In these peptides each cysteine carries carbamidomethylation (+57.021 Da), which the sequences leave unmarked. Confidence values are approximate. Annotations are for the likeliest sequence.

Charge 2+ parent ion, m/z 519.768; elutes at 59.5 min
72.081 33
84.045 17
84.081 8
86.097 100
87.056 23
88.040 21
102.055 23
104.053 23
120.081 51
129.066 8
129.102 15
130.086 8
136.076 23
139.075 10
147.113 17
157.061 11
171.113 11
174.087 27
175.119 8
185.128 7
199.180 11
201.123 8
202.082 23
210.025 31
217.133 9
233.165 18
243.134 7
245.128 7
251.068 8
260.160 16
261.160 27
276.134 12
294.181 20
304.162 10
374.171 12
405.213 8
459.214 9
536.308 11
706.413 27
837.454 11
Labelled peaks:
147.113	y1
294.181	y2
536.308	y4
706.413	y6
837.454	y7
202.082	b2
129.102	y1-18
130.086	y1-17
405.213	y3-18
87.056	a1
174.087	a2
171.113	internal GL
243.134	internal IE
84.045	immonium E-18
84.081	immonium K-17
86.097	immonium L/I
102.055	immonium E
104.053	immonium M
120.081	immonium F
Match: NSMGLIEFK (0.99)
Mods: none
Formula: C46H75N11O14S
Calculated mass: 1037.5216 Da
Intensity explained: 59%
Source protein: BRO1 domain-containing protein (PLOB_00010424, A0ABN8QSV1)
Taxon: Porites lobata

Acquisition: This sample is of Porites lobata origin. Reciprocal transplant experiment with lobe coral colonies from a polluted nearshore site and a less polluted offshore site, testing whether the populations are locally adapted. Fragments of three colonies per population were back- or cross-transplanted for 30 days (4 origin-by-site treatments) and the coral host proteome was compared. Conditions of this sample: material: coral fragment; extract: host S9 post-mitochondrial protein fraction, tryptic digest. The digesting enzyme was trypsin. Acquisition: HCD on Q Exactive.